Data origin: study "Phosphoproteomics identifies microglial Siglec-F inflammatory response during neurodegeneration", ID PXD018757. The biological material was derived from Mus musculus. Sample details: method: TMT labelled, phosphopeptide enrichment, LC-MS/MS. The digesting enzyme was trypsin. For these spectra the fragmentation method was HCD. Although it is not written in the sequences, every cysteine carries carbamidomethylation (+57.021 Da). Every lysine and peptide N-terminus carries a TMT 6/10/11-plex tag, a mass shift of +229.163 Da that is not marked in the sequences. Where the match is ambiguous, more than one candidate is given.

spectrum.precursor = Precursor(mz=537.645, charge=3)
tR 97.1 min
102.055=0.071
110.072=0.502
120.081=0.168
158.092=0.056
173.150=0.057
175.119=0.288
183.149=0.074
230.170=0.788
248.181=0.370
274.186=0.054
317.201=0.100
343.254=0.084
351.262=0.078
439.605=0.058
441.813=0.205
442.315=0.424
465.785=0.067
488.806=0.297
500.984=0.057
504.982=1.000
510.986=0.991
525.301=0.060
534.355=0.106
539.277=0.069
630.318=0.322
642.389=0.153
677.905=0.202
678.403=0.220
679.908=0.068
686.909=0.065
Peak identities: nothing assigned
Leading candidate: none found
Neutral mass: 1609.913 Da